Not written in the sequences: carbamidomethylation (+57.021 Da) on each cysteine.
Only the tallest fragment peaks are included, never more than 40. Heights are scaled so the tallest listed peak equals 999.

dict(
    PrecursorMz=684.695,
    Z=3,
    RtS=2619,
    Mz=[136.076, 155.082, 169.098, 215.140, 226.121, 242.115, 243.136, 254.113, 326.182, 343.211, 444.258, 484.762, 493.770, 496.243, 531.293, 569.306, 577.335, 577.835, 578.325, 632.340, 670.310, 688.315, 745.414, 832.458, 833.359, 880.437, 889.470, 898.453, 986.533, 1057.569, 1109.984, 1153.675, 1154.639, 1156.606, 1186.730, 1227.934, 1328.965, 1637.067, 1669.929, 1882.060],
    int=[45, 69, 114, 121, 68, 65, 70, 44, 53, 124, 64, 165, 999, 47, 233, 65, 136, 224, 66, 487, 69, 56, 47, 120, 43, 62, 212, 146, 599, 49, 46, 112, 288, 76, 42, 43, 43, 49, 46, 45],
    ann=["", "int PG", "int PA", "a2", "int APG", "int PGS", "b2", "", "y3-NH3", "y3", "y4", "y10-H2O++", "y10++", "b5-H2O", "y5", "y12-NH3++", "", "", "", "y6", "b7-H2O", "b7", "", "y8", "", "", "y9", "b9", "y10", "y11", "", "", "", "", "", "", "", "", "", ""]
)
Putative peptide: EISPSSSPLPAPGSLTSTPAR
ID confidence: firm, 99%
Also possible: none
Modified residues: none; Elemental formula: C88H146N24O32; Intensity explained: 73%; Bonds covered: 11 of 20; Protein: SH3 and cysteine-rich domain-containing protein (STAC, Q99469); Taxon: Homo sapiens; Measured neutral mass: 2051.063 Da; Order not shown by the fragments: E1-I2, S3-S7, P8-L9, S14-L15, P19-R21

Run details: Sample from Homo sapiens. Precursors were fragmented using HCD.